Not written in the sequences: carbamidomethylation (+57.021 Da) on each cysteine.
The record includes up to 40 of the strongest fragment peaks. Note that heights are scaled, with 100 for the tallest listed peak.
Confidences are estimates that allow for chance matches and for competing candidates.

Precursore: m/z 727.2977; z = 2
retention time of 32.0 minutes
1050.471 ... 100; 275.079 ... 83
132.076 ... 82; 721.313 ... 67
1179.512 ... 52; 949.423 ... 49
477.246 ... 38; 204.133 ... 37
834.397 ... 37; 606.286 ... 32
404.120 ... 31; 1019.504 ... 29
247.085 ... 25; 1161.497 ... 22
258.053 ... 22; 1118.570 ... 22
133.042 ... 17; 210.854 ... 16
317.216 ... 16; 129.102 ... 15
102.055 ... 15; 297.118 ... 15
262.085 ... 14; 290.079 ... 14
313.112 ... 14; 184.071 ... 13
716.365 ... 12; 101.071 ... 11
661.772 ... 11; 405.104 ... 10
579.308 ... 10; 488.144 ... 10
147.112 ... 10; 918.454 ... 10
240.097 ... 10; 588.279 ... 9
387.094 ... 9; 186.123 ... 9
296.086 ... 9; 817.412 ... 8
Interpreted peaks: 147.11 y1, 204.13 y2, 317.22 y3, 477.25 y4, 606.29 y5, 721.31 y6, 834.40 y7, 949.42 y8, 1050.47 y9, 1179.51 y10, 275.08 b2, 404.12 b3, 129.10 y1-H2O, 186.12 y2-H2O, 588.28 y5-H2O, 1161.50 y10-H2O, 258.05 b2-NH3, 387.09 b3-NH3, 488.14 b4-NH3, 247.09 a2, 262.09 internal CE-CO, 290.08 internal CE, 405.10 internal DEC, 102.06 immonium E, 133.04 immonium C(cam)
Call: NCETDIDECLGK
P(correct): 0.99
Modifications: only the fixed ones; Calculated monoisotopic mass: 1452.5861 Da; Explained intensity: 73%; Backbone bonds with an ion: 10 of 11; From protein: Fibrillin-2-like (LOC116301284, A0A6P8IHD2); Protein positions: 560-571; Measured neutral mass: 1452.581 Da

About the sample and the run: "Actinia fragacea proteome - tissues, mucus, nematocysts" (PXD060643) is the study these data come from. The sample was taken from Actinia fragacea. Experimental condition: extract: SDT buffer protein extract, trypsin digest. Protein digestion was performed with trypsin. The mass spectrometer used for acquisition was Q Exactive HF.